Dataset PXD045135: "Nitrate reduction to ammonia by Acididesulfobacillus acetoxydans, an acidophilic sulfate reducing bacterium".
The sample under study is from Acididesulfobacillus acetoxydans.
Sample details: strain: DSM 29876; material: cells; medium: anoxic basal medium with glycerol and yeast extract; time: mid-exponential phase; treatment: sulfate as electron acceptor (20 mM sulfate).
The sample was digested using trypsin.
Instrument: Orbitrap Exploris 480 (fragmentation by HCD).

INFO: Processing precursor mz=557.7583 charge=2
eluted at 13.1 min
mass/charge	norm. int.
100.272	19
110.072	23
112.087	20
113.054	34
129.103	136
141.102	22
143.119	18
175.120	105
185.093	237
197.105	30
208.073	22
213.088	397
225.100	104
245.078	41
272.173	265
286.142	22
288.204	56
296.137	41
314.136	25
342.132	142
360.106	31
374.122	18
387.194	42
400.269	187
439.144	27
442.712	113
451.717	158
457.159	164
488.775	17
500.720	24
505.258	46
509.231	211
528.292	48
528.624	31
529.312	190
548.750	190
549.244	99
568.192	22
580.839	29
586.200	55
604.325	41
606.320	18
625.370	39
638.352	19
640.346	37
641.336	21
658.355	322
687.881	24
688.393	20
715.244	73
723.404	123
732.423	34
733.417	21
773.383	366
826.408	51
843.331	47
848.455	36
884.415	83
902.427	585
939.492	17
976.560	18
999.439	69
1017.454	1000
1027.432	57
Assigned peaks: 1017.454 (y(8)); 902.427 (y(7)); 213.088 (b(2)); 773.383 (y(6)); 658.355 (y(5)); 272.173 (y(2)); 185.093 (a(2)); 509.231 (y(8)++); 529.312 (y(4)); 548.750 (precursor-H2O++); 400.269 (y(3)); 457.159 (b(4)); 451.717 (y(7)++); 342.132 (b(3)); 442.712 (y(7)-H2O++); 175.120 (y(1)); 549.244 (precursor-NH3++); 884.415 (y(7)-H2O); 715.244 (b(6)); 999.439 (y(8)-H2O); 586.200 (b(5)); 387.194 (y(6)++); 245.078 (DE internal); 640.346 (y(5)-H2O); 360.106 (DED internal); 439.144 (b(4)-H2O); 314.136 (a(3)); 500.720 (y(8)-NH3++); 568.192 (b(5)-H2O); 112.087 (immonium R-NH3); 374.122 (EDE internal)
Leading candidate: PDEDEEKPR
Confidence: 99%
Runners-up: none
Mods: none | Molecular formula: C45H71N13O20 | Calculated mass: 1113.4938 Da | Precursor mass error: +7.4 ppm | Matched intensity: 81% | Bond coverage: 8 of 8 | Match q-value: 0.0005 | Taxon: Acididesulfobacillus acetoxydans | Precursor neutral mass: 1113.502 Da | Order taken from the database: none